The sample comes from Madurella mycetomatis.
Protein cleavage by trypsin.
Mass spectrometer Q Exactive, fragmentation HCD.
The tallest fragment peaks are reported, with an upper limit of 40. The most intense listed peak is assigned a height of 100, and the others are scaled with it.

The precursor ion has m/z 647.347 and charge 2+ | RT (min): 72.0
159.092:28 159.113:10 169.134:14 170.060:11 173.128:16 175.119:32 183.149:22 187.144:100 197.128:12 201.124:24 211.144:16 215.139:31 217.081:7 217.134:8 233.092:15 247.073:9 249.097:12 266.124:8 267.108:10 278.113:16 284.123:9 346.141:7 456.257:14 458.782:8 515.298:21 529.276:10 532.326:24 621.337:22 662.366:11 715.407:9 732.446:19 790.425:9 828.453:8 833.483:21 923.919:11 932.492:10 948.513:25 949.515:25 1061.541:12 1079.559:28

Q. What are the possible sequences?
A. TLMDTSLPLFR - 99%

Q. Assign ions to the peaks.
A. int SL-CO 173.128 | y1 175.119 | int LP-CO 183.149 | a2 187.144 | b2-H2O 197.128 | int SL 201.124 | int LP 211.144 | b2 215.139 | int DT 217.081 | int MD 247.073 | y4-NH3 515.298 | y4 532.326 | y6-NH3 715.407 | y6 732.446 | y7 833.483 | y8 948.513 | y8 13C 949.515 | y9-H2O 1061.541 | y9 1079.559

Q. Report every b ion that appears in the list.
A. b2.

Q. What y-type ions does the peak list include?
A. y1, y4, y6, y7, y8 and y9.

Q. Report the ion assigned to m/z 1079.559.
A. At m/z 1079.559: y9, corresponding to the last 9 residues (MDTSLPLFR), charge 1+.

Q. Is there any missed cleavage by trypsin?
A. The peptide contains none.